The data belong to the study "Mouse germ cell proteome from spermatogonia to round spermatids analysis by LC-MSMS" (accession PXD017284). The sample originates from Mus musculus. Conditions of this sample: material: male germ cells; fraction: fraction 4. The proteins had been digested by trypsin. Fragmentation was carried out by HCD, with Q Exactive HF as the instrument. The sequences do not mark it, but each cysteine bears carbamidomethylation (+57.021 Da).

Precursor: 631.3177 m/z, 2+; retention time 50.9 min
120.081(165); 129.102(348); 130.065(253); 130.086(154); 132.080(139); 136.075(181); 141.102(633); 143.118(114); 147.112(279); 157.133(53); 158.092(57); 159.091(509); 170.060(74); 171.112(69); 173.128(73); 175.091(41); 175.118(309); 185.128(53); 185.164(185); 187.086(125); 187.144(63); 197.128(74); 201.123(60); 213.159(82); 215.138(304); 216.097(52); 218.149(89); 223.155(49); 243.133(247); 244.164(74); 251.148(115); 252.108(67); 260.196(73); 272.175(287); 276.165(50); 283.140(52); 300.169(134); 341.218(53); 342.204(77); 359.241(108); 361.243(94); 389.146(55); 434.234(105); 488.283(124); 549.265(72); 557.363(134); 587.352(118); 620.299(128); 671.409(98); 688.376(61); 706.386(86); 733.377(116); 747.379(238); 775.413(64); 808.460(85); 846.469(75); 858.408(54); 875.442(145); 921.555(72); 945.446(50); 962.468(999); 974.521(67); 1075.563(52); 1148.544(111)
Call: IWSQCVELAR, 99%
Mods: only the fixed ones
Monoisotopic mass: 1260.6285 Da
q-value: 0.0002
Protein: Ubiquitin-like modifier-activating enzyme 6 (Uba6, Q8C7R4)
Species: Mus musculus
Order not fixed by the main ion series: L8-A9
Peak assignments: 158.092 is y1-17 | 159.091 is imm W | 175.118 is y1 | 272.175 is a2 | 300.169 is b2 | 359.241 is y3 | 389.146 is int. CVE | 488.283 is y4 | 587.352 is y5 | 747.379 is y6 | 858.408 is y7-17 | 875.442 is y7 | 945.446 is y8-17 | 962.468 is y8 | 1148.544 is y9
Another precursor seems to contribute: ELVLHNPVTLK [z=2] - 147.112 is y1 | 243.133 is b2 | 260.196 is y2 | 342.204 is b3 | 361.243 is y3 | 557.363 is y5 | 671.409 is y6 | 706.386 is b6 | 808.460 is y7 | 921.555 is y8